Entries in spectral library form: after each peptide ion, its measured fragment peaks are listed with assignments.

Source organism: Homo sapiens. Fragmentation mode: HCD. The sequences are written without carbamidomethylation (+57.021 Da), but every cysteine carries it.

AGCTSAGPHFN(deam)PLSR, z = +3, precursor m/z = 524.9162
472.2904 100 <y4+>
129.1031 86
133.0439 61 <immonium C(cam)>
157.1344 43
642.8254 36 <y12++>
110.0722 34 <immonium H>
179.0383 33
592.2999 31 <y11++>
175.1201 27 <y1+>
235.1207 26 <PH internal>
120.0817 26 <immonium F>
143.1189 25
129.0667 24 <b2+>
590.2922 23
594.2622 22
461.2484 22
199.1816 21
197.1297 21
136.0766 20
548.7853 19 <y10++>
734.3870 19 <y6+>
513.2657 17 <y9++>
569.2401 17
436.2283 16 <y7++>
147.1135 16
352.6771 15
101.0720 14 <a2+>
171.0773 13
185.1298 13
587.3175 13 <y5+>
691.3661 13
173.0930 12
484.7531 12 <y8++>
289.0988 11 <b3+>
815.3957 11
171.1135 10
183.1504 10
751.3493 10 <y14++>
361.6826 10
813.3615 10
ID confidence: confident, 99%

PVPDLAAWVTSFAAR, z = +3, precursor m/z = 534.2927
652.3411 100 <y6+>
159.0915 91 <immonium W>
120.0808 53 <immonium F>
299.0617 52
551.2930 43 <y5+>
239.0948 40
169.1334 39 <a2+>
751.4076 33 <y7+>
133.0859 31
175.1190 28 <y1+>
213.0867 28 <PD internal>
326.1715 24 <PDL internal>
397.2078 24 <PDLA internal>
136.0757 24
464.2610 24 <y4+>
664.3648 23 <b7+>
130.0652 22
468.2437 22 <PDLAA internal>
225.0428 21
197.1285 21 <b2+>
492.8816 17
654.3331 17
167.0553 17
187.0867 15
201.1234 14 <VT internal>
317.1931 12 <y3+>
593.3293 12 <b6+>
221.0837 10
110.0715 10
415.0358 10
207.1125 9
937.4893 9 <y8+>
300.1667 9 <y3-NH3+>
440.2520 9
185.1279 9 <LA internal>
522.2939 9 <b5+>
149.0448 8
129.1024 8
850.4455 8 <b8+>
173.1290 8 <VT-CO internal>
ID confidence: confident, 99%